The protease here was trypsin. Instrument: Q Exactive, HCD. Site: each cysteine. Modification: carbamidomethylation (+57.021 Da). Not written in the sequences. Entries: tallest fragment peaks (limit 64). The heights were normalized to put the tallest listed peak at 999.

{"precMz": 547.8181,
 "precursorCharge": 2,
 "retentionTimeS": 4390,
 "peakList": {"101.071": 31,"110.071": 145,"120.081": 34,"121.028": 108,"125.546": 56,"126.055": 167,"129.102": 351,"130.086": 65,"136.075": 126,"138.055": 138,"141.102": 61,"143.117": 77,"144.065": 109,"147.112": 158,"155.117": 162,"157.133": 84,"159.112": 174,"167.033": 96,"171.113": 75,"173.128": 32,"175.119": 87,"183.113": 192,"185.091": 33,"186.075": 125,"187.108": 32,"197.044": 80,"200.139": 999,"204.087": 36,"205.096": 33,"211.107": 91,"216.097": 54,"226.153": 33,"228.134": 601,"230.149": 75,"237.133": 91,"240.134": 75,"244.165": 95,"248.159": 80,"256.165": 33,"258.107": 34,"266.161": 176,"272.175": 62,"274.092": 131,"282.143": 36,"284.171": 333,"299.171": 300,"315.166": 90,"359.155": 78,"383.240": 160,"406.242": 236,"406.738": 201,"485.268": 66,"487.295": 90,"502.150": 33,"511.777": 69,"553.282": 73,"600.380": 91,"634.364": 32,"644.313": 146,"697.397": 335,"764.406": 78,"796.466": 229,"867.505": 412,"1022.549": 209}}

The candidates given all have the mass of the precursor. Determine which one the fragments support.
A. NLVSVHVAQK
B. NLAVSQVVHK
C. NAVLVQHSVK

Answer B: NLAVSQVVHK. Count the b and y ions that match: 3 for A, 9 for B and 2 for C.

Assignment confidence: 99%
What each peak is: 200.139 = a2+; 228.134 = b2+; 867.505 = y8+; 129.102 = y1-H2O+; 697.397 = y6+; 284.171 = y2+; 299.171 = b3+; 796.466 = y7+; 266.161 = y2-H2O+; 159.112 = internal VS-CO; 383.240 = y3+; 147.112 = y1+; 110.071 = immonium H; 237.133 = internal VH; 211.107 = b2-NH3+; 315.166 = internal VSQ; 143.117 = internal AV-CO; 171.113 = internal AV; 485.268 = b5+; 130.086 = y1-NH3+; 216.097 = internal SQ; 282.143 = b3-NH3+; 187.108 = internal VS; 101.071 = immonium Q